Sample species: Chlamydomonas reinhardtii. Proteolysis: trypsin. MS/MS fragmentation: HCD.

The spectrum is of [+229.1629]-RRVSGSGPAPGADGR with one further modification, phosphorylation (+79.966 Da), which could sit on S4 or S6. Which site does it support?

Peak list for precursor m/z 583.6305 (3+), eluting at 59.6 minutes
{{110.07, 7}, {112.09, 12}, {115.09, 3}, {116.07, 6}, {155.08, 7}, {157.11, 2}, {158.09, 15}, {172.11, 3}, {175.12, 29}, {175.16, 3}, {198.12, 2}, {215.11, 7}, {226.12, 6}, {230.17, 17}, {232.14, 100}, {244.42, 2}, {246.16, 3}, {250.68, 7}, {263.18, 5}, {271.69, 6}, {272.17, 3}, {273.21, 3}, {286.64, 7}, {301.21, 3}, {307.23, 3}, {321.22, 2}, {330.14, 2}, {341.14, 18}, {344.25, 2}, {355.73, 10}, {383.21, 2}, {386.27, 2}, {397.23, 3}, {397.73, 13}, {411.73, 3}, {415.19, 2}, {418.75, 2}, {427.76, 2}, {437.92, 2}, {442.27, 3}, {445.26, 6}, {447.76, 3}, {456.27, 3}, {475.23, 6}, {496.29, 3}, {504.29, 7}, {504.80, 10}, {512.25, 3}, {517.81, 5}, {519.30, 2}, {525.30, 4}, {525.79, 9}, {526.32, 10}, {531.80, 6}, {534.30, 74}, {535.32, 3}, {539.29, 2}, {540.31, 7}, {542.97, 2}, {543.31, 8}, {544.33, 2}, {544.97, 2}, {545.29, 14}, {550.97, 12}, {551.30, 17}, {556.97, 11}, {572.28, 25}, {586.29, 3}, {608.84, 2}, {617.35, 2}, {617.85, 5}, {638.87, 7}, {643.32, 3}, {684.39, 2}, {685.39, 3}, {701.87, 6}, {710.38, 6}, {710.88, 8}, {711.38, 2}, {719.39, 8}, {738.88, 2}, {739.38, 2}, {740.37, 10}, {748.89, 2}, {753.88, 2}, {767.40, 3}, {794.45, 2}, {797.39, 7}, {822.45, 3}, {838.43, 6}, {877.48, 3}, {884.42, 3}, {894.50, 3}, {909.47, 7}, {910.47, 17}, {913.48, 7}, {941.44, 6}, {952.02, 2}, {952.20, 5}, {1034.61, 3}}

Supporting ion data: y10 at 884.42 and y11 at 941.44. Fit: S4, not S6. Answer: S4 ([+229.1629]-RRVS[+79.9663]GSGPAPGADGR).

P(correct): 99%
Fragment matches:
mz,ion
232.14,y2
175.12,y1
572.28,y6
341.14,int. PGAD
551.30,precursor-H3PO4(3+) M+1
230.17,cleaved tag
158.09,y1-NH3
112.09,imm. R-NH3
550.97,precursor-H3PO4(3+)
504.80,b8-H3PO4(2+)
355.73,b4-H3PO4(2+)
740.37,y8
710.88,b13-H3PO4(2+) M+1
286.64,y6(2+)
797.39,y9
215.11,y2-NH3
540.31,b9-H3PO4(2+)
475.23,y5
226.12,int. GPA
710.38,b13-H3PO4(2+)
941.44,y11
271.69,b2(2+)
263.18,b2-NH3(2+)
884.42,y10
456.27,b7-H3PO4(2+)
643.32,y7
157.11,y1-H2O
321.22,b3(2+)
427.76,b6-H3PO4(2+)
330.14,y3-NH3
617.35,b11-H3PO4(2+)
386.27,b1